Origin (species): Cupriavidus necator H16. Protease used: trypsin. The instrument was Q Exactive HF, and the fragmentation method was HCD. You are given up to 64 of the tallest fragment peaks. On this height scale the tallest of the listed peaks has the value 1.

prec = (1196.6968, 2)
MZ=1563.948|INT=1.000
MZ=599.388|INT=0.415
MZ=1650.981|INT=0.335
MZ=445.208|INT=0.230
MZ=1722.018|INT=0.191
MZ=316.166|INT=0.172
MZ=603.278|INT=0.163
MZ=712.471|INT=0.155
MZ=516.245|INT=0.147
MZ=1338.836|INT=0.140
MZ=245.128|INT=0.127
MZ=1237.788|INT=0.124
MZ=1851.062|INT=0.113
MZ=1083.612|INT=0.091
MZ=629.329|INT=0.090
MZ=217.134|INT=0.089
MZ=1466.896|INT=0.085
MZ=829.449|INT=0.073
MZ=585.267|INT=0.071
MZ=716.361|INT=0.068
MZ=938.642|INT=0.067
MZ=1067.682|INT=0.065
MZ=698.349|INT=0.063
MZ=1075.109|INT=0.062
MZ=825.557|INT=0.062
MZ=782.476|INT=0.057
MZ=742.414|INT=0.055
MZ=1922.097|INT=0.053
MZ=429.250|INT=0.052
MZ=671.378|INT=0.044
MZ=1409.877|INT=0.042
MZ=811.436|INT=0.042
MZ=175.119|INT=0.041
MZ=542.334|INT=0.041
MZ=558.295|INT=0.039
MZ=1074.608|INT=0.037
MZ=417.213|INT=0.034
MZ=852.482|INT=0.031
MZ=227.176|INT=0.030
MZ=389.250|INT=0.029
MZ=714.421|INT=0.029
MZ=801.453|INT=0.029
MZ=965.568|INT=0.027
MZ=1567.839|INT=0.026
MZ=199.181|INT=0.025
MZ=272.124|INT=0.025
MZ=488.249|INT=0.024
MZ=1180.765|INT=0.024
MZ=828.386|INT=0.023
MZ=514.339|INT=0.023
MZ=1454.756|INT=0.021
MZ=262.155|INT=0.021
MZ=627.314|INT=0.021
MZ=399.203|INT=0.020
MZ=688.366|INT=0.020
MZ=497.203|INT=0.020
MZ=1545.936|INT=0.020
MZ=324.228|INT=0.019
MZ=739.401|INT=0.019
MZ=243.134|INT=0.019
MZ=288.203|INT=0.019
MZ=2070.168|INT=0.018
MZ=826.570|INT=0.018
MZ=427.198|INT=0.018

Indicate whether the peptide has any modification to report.
The answer is no.

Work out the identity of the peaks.
175.119 [y1], 288.203 [y2], 389.250 [y3], 599.388 [y5], 712.471 [y6], 825.557 [y7], 938.642 [y8], 1067.682 [y9], 1180.765 [y10], 1237.788 [y11], 1338.836 [y12], 1409.877 [y13], 1466.896 [y14], 1563.948 [y15], 782.476 [y15^2+], 1650.981 [y16], 1722.018 [y17], 1851.062 [y18], 1922.097 [y19], 1083.612 [y21^2+], 227.176 [b2], 324.228 [b3], 542.334 [b5], 671.378 [b6], 742.414 [b7], 829.449 [b8], 1454.756 [b15], 1567.839 [b16], 1545.936 [y15-H2O], 1074.608 [y21-H2O^2+], 1075.109 [y21-NH3^2+], 811.436 [b8-H2O], 199.181 [a2], 514.339 [a5], 714.421 [a7], 801.453 [a8], 217.134 [internal-PF-CO], 243.134 [internal-LE], 245.128 [internal-PF], 272.124 [internal-AEA], 316.166 [internal-PFA], 429.250 [internal-LPFA], 445.208 [internal-PFAE], 516.245 [internal-PFAEA], 603.278 [internal-PFAEAS]

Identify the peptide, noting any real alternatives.
LLPFAEASPGATGLELLLPLTLR [very high, 99%]